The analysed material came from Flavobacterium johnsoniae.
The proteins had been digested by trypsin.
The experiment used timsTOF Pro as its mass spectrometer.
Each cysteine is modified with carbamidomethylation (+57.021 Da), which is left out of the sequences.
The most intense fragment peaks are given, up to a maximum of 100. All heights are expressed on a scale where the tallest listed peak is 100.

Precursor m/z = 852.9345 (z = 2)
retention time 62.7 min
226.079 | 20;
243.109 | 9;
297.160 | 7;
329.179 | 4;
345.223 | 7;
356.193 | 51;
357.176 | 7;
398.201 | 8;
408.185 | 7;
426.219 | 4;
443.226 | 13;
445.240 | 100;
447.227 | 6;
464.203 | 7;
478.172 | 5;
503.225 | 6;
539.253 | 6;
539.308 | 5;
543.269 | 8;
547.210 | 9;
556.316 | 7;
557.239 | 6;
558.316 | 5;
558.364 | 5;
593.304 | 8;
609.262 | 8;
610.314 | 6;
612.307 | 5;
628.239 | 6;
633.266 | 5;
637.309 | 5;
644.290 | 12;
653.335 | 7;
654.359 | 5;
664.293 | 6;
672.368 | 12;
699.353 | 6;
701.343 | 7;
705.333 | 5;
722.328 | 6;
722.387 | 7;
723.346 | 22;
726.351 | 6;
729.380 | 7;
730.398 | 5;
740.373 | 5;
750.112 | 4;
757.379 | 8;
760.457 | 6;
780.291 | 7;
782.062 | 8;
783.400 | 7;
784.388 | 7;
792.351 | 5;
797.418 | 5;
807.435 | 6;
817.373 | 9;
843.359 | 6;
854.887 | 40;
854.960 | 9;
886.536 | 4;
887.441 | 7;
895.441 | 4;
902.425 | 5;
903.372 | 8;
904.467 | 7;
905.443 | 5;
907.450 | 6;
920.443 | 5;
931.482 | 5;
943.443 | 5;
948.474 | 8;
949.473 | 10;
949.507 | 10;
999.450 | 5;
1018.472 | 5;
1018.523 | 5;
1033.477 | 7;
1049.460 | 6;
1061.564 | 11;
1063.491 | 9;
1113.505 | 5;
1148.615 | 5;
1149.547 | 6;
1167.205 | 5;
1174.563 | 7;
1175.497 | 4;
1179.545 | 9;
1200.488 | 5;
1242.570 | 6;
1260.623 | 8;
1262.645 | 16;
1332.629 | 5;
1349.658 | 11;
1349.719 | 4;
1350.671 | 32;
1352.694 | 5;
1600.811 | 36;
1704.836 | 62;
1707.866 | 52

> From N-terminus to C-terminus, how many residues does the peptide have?
Residue count: 15.

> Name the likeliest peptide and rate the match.
* NQISNSIFENIPNSK, probability 99%

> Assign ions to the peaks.
226.08 [b2-NH3+], 243.11 [b2+], 356.19 [b3+], 357.18 [internal ENI], 443.23 [b4+], 445.24 [y4+], 539.25 [b5-H2O+], 558.32 [y5+], 644.29 [b6+], 654.36 [y6-H2O+], 672.37 [y6+], 757.38 [b7+], 783.40 [y7-H2O+], 784.39 [y7-NH3+], 887.44 [b8-NH3+], 904.47 [b8+], 948.47 [y8+], 1033.48 [b9+], 1061.56 [y9+], 1148.62 [y10+], 1260.62 [b11+], 1262.65 [y11+], 1332.63 [y12-NH3+], 1349.66 [y12+]

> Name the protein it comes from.
Outer membrane protein beta-barrel domain-containing protein (SAMN05444388_10354, A0A1M5KFJ3), residues 321 to 335.

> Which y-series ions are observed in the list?
y4, y5, y6, y8, y9, y10, y11 and y12.